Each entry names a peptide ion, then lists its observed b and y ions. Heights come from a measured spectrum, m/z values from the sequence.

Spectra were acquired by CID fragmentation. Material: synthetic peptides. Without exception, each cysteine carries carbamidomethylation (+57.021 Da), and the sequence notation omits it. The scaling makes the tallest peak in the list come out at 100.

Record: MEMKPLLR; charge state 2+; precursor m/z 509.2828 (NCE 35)
175.119|3.0 y1
260.617|16.0 b4 2+
261.090|31.0 b2
288.203|1.0 y2
313.721|2.0 y5 2+
379.241|52.0 y6 2+
392.131|9.0 b3
401.287|1.0 y3
443.763|7.0 y7 2+
498.340|100.0 y4
626.435|22.0 y5
757.475|51.0 y6
843.447|5.0 b7
886.518|7.0 y7

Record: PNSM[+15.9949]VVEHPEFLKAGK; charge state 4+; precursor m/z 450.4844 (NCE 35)
202.137|3.1 y4 2+
212.103|18.8 b2
258.679|12.5 y5 2+
275.171|34.4 y3
297.176|9.4 y8 3+
299.135|9.4 b3
332.213|37.5 y6 2+
342.863|31.2 y9 3+
385.877|9.4 y10 3+
396.734|9.4 y7 2+
403.266|37.5 y4
418.900|25.0 y11 3+
445.261|43.8 y8 2+
446.170|6.2 b4
500.934|9.4 y13 3+
508.922|21.9 b13 3+
513.790|65.6 y9 2+
516.350|25.0 y5
529.945|96.9 y14 3+
532.601|3.1 b14 3+
545.239|56.2 b5
551.608|21.9 b15 3+
567.959|43.8 y15 3+
568.756|31.2 b10 2+
578.311|100.0 y10 2+
627.846|96.9 y11 2+
642.290|31.2 b11 2+
644.307|9.4 b6
663.419|18.8 y6
677.380|90.6 y12 2+
698.832|9.4 b12 2+
750.898|18.8 y13 2+
762.879|6.2 b13 2+
773.350|9.4 b7
792.461|6.2 y7
794.414|3.1 y14 2+
889.514|21.9 y8

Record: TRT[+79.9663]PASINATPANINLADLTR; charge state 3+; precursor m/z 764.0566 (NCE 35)
268.615|1.0 b4 2+
276.167|2.0 y2
389.251|5.0 y3
404.192|1.0 b7 2+
439.170|3.0 b3
461.213|5.0 b8 2+
496.732|25.0 b9 2+
504.278|15.0 y4
515.288|3.0 y9 2+
547.255|29.0 b10 2+
575.315|11.0 y5
595.782|3.0 b11 2+
599.333|100.0 y11 2+
607.260|4.0 b5
631.300|2.0 b12 2+
649.857|19.0 y12 2+
685.375|1.0 y13 2+
688.399|10.0 y6
694.292|4.0 b6
742.397|8.0 y14 2+
744.864|13.0 b14 2+
798.939|2.0 y15 2+
801.885|2.0 b15 2+
802.442|28.0 y7
807.376|9.0 b7
842.455|1.0 y16 2+
858.427|10.0 b16 2+
877.973|1.0 y17 2+
893.946|5.0 b17 2+
915.526|6.0 y8
921.419|3.0 b8
926.500|3.0 y18 2+
951.459|3.0 b18 2+
992.456|9.0 b9
1008.002|2.0 b19 2+
1029.569|6.0 y9
1058.525|4.0 b20 2+
1093.504|22.0 b10
1095.057|13.0 y20 2+
1100.606|3.0 y10
1197.659|51.0 y11
1298.706|4.0 y12

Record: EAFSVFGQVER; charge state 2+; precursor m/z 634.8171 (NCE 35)
201.087|2.0 b2
304.162|7.0 y2
348.155|3.0 b3
403.230|13.0 y3
417.727|6.0 y7 2+
435.187|3.0 b4
461.243|1.0 y8 2+
531.289|7.0 y4
534.256|27.0 b5
570.296|1.0 y10 2+
588.310|49.0 y5
681.324|8.0 b6
735.378|100.0 y6
738.346|2.0 b7
834.447|12.0 y7
866.404|3.0 b8
921.479|16.0 y8
965.473|3.0 b9
1068.547|5.0 y9
1094.515|3.0 b10

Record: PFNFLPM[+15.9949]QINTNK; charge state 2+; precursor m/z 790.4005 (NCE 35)
245.128|2.0 b2
261.156|2.0 y2
359.171|13.0 b3
362.203|2.0 y3
476.246|8.0 y4
481.242|2.0 y8 2+
506.240|19.0 b4
537.784|1.0 y9 2+
589.330|3.0 y5
619.324|28.0 b5
668.340|2.0 y11 2+
716.377|3.0 b6
717.389|6.0 y6
741.874|2.0 y12 2+
863.412|2.0 b7
864.424|2.0 y7
961.477|100.0 y8
991.471|2.0 b8
1074.561|15.0 y9
1104.555|5.0 b9
1218.598|2.0 b10
1221.630|7.0 y10
1319.645|2.0 b11
1335.673|5.0 y11
1433.688|2.0 b12

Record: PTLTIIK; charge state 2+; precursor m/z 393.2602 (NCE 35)
147.113|17.0 y1
199.108|27.0 b2
260.197|11.0 y2
294.210|11.0 y5 2+
312.192|4.0 b3
344.734|1.0 y6 2+
373.281|6.0 y3
413.239|8.0 b4
474.329|25.0 y4
526.324|16.0 b5
587.413|100.0 y5
639.408|11.0 b6
688.460|71.0 y6

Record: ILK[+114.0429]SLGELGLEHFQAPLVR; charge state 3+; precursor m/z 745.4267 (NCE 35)
227.175|3.0 b2
242.666|3.0 y4 2+
469.313|40.3 b3
484.324|20.9 y4
548.799|1.5 y9 2+
555.361|10.5 y5
556.345|9.0 b4
605.341|4.5 y10 2+
633.851|13.4 y11 2+
634.366|11.9 b11 2+
669.429|11.9 b5
683.420|16.4 y6
690.393|26.9 y12 2+
702.896|4.5 b12 2+
726.451|14.9 b6
754.915|6.0 y13 2+
776.430|17.9 b13 2+
783.425|100.0 y14 2+
830.488|14.9 y7
840.459|35.8 b14 2+
855.493|6.0 b7
875.978|4.5 b15 2+
883.483|80.6 y16 2+
967.547|9.0 y8
968.578|9.0 b8
981.046|1.5 b17 2+
1004.552|35.8 y17 2+
1025.599|3.0 b9
1030.581|3.0 b18 2+
1061.094|4.5 y18 2+
1096.590|3.0 y9
1266.695|1.5 y11
1267.726|3.0 b11

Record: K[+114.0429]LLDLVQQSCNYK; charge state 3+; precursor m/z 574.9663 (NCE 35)
292.674|3.0 b4 2+
310.176|6.0 y2
336.145|4.0 y5 2+
349.216|6.0 b5 2+
356.229|6.0 b2
398.750|43.0 b6 2+
400.174|15.0 y6 2+
424.219|10.0 y3
462.779|67.0 b7 2+
464.203|100.0 y7 2+
469.313|8.0 b3
513.737|12.0 y8 2+
526.809|52.0 b8 2+
584.340|28.0 b4
627.793|4.0 y10 2+
650.340|3.0 b10 2+
671.282|53.0 y5
684.335|4.0 y11 2+
697.424|51.0 b5
707.361|7.0 b11 2+
740.877|5.0 y12 2+
788.893|16.0 b12 2+
796.493|80.0 b6
799.340|55.0 y6
924.551|9.0 b7
927.399|27.0 y7

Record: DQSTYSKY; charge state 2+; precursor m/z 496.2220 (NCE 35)
182.081|26.0 y1
244.093|46.0 b2
310.176|11.0 y2
331.125|7.0 b3
397.208|23.0 y3
405.685|9.0 b7 2+
432.173|4.0 b4
438.709|3.0 y7 2+
560.271|23.0 y4
595.236|7.0 b5
661.319|22.0 y5
682.268|8.0 b6
748.351|100.0 y6
810.363|31.0 b7

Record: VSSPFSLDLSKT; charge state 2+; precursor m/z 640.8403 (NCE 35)
248.160|4.5 y2
335.193|9.1 y3
448.277|9.1 y4
455.748|4.5 y8 2+
504.274|50.0 y9 2+
518.261|6.8 b5
547.790|54.5 y10 2+
563.304|29.5 y5
581.311|100.0 b11 2+
591.306|11.4 y11 2+
605.293|13.6 b6
676.388|9.1 y6
718.377|13.6 b7
763.420|27.3 y7
833.404|11.4 b8
910.488|11.4 y8
946.488|9.1 b9
1007.541|52.3 y9
1033.520|13.6 b10
1094.573|29.5 y10
1161.615|9.1 b11
1181.605|9.1 y11